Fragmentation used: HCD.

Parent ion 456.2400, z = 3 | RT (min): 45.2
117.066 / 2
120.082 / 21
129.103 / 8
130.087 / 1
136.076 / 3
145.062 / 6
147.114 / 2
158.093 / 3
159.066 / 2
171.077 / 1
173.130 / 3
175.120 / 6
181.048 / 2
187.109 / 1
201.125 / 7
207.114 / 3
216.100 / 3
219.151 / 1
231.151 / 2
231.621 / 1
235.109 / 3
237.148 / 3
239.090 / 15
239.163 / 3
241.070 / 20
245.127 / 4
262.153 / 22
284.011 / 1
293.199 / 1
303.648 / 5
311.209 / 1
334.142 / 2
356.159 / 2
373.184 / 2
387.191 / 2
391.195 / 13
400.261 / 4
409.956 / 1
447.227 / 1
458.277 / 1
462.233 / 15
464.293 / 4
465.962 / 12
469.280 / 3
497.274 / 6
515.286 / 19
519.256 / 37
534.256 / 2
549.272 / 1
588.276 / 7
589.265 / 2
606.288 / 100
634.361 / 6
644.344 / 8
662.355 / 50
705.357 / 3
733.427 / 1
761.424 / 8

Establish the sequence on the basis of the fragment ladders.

From precursor m/z 456.2400 and charge 3+, the neutral mass comes to 1365.698 Da.

y series, read from the C-terminus, beginning at water plus a proton (19.018):
y1 175.120: +156.102 = R
y2 262.153: +87.033 = S
y3 391.195: +129.042 = E
y4 462.233: +71.038 = A
y5 519.256: +57.023 = G
y6 606.288: +87.032 = S
y7 705.357: +99.069 = V
Step from the last y ion to MH+: 661.35 = a stretch of undetermined residues

Stepping through the b ions from the N-terminus, beginning from a proton (1.007):
b? 400.261: +399.254 = a stretch of undetermined residues
b? 515.286: +115.025 = D
b? 662.355: +147.069 = F
b? 761.424: +99.069 = V

So far the sequence reads (399.254 Da)DFVSGAESR, with masses in place of the unread parts.

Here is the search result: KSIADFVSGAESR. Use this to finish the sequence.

399.254 = KSIA (calculated 399.248)
Whole peptide: calculated 1365.689 Da, measured 1365.698.

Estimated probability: 99%
Fragment assignments: 606.288 -> y6 | 662.355 -> b6 | 519.256 -> y5 | 262.153 -> y2 | 120.082 -> imm. F | 515.286 -> b5 | 462.233 -> y4 | 391.195 -> y3 | 761.424 -> b7 | 644.344 -> b6-H2O | 201.125 -> internal-SI | 588.276 -> y6-H2O | 175.120 -> y1 | 145.062 -> internal-SG | 634.361 -> a6 | 497.274 -> b5-H2O | 303.648 -> y6++ | 245.127 -> y2-NH3 | 400.261 -> b4 | 216.100 -> internal-SGA | 705.357 -> y7 | 158.093 -> y1-NH3 | 173.130 -> internal-SI-CO | 117.066 -> internal-SG-CO | 387.191 -> internal-SIAD | 589.265 -> y6-NH3 | 334.142 -> internal-ADF | 373.184 -> y3-H2O | 733.427 -> a7 | 311.209 -> b3-H2O | 231.621 -> y4++ | 447.227 -> internal-IADF | 187.109 -> internal-VS